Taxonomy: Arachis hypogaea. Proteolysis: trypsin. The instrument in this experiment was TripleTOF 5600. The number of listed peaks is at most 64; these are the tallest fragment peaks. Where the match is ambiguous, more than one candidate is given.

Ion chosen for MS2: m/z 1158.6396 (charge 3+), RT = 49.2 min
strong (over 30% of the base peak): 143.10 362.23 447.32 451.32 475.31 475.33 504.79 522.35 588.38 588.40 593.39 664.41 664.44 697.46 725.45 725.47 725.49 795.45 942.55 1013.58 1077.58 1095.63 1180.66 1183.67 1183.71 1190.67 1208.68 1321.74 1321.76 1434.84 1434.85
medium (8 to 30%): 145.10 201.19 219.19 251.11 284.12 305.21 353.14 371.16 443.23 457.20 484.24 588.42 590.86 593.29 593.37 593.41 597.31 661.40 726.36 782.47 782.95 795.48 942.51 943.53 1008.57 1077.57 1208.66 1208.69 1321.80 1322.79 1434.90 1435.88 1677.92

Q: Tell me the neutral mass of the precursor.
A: 3472.897 Da [(m/z − 1.00728) × 3].

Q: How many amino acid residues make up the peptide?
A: It has 29 residues.

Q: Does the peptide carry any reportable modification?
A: Modified: yes (an iTRAQ 8-plex tag on the N-terminus and an iTRAQ 8-plex tag on K29).

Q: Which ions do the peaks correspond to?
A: 284.12 is internal PGE; 305.21 is whole tag; 362.23 is b1; 371.16 is internal PGES; 447.32 is a2; 451.32 is y1; 484.24 is internal PGESI; 504.79 is b7^2+; 522.35 is y2; 588.40 is b3; 593.39 is y3; 661.40 is b10^2+; 664.44 is y4; 725.47 is b4; 782.47 is b12^2+; 795.48 is y5; 942.55 is y6; 1008.57 is b7; 1013.58 is y7; 1077.58 is b8-H2O; 1095.63 is b8; 1183.67 is y9; 1190.67 is b9-H2O; 1208.69 is b9; 1321.76 is b10; 1434.85 is b11

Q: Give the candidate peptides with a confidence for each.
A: [iTRAQ8plex]-GLIHPGESILIEPTSGNTGIGLAFMAAAK[iTRAQ8plex] (very strong, 99%)

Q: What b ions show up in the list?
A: b1, b3, b4, b7, b8, b9, b10, b11 and b12.

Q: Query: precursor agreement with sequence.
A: With a calculated m/z of 1158.6477, the error comes to -7.0 ppm.

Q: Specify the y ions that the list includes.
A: y1, y2, y3, y4, y5, y6, y7 and y9.